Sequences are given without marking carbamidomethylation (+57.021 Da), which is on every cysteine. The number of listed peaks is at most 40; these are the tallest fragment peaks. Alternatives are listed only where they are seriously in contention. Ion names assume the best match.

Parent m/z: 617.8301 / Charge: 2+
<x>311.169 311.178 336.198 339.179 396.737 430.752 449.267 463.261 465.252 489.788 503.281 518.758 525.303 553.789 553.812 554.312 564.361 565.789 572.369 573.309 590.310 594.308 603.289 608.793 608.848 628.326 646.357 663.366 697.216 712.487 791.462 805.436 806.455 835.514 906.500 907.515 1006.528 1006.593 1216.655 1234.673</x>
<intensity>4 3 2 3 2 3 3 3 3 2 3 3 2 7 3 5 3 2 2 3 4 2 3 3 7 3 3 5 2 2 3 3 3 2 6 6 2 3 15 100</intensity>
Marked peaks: y5 663.366, y6 +K 791.462, y7 +D 906.500, y8++ +V 503.281, y9++ +T 553.812, b4-H2O 311.169, prec 1234.673
Interpretation: GATVDKTVCRK
How sure: fairly confident
PTMs: only the fixed ones
Formula: C50H91N17O17S
Mass error: -3.5 ppm
Share of listed intensity explained: 52%
Neutral mass: 1233.646 Da
Residues whose order the peaks leave open: G1-A2, T7-K11

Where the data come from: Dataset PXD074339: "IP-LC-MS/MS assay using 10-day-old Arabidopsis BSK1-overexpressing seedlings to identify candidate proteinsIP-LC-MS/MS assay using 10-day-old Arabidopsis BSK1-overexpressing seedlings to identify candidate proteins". The origin of the sample is Arabidopsis thaliana. Experimental condition: material: seedlings; time: 10 days; extract: anti-GFP immunoprecipitation. The peptides come from proteins digested with trypsin. Fragmentation by CID; spectra measured on timsTOF Pro.